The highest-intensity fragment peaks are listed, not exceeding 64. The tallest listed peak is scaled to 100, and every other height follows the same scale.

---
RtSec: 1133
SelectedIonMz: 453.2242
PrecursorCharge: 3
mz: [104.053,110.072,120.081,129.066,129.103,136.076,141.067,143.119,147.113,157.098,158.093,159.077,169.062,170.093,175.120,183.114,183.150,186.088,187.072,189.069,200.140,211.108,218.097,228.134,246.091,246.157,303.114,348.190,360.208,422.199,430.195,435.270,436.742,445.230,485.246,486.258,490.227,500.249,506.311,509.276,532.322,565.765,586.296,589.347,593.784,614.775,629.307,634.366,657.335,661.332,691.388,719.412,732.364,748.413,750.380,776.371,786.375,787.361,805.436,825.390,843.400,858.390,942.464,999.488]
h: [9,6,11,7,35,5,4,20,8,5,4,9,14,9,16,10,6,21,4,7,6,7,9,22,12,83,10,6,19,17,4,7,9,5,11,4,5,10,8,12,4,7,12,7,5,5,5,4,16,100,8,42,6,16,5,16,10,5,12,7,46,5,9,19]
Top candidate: INMGVGEATHNSK, 0.99
Mods: none; Calculated monoisotopic mass: 1356.6456 Da; Mass error: +3.8 ppm; Matched intensity: 32%; Bond coverage: 10 of 12; Protein: Large ribosomal subunit protein uL5 (rplE, A0A1M6G908); Protein positions: 36-48; Observed mass: 1356.651 Da; Termini: one end was not made by the enzyme; Order not fixed by the main ion series: I1-N2, N11-S12
Matched peaks:
imm. M	104.053
imm. H	110.072
y1-H2O	129.103
y1	147.113
a2	200.140
b2-NH3	211.108
b2	228.134
internal-NMG	303.114
y3	348.190
y8++	422.199
y4	485.246
y10++	500.249
y11++	565.765
y5	586.296
y6	657.335
y7	786.375
y8-H2O	825.390
y8	843.400
y9	942.464
y10	999.488

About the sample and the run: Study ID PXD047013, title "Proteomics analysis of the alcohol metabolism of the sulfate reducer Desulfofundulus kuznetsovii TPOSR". The biological material was derived from Desulfofundulus sp. TPOSR. Sample details: strain: TPOSR (DSM 110707); genome: GCF_011393055.1; material: cells; treatment: lactate (20 mM) as electron donor; time: mid-exponential phase. Protein digestion was performed with trypsin. The measurements used Orbitrap Exploris 480 as the mass spectrometer and HCD for fragmentation.